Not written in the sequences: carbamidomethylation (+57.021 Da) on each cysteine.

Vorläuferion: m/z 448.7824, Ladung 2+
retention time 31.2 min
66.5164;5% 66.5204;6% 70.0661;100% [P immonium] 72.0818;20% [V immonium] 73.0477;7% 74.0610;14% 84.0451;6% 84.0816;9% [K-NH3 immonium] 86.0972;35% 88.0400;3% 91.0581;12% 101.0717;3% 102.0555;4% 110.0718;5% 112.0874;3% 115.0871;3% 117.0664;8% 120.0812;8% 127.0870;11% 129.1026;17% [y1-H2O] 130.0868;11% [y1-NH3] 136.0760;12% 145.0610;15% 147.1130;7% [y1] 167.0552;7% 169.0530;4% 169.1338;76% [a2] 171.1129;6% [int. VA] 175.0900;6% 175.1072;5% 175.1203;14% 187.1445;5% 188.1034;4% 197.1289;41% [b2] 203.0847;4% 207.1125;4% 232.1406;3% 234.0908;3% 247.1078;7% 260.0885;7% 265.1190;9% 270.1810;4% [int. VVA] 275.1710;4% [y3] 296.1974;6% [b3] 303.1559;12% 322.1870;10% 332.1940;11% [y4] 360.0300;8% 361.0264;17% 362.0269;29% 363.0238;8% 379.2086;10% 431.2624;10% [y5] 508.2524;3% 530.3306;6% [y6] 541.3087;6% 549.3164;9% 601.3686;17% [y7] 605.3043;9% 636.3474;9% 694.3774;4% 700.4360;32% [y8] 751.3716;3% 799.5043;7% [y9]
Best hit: PVVAVVGGAK, 0.99
Chemical formula: C41H73N11O11
Theoretical neutral mass: 895.5491 Da
Mass error: +1.3 ppm
Explained intensity: 50%
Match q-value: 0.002
From protein: Phosphoglycerate kinase (pgk, A1B3B8)
Order taken from the database: G8-A9

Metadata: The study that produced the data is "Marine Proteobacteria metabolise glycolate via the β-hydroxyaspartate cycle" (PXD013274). Species sampled: Paracoccus denitrificans PD1222. The sample: strain: PD1222; material: cells; time: mid-exponential phase; extract: SDS lysate, tryptic peptides (SP3). Proteolytic enzyme: trypsin. Source instrument: Q Exactive.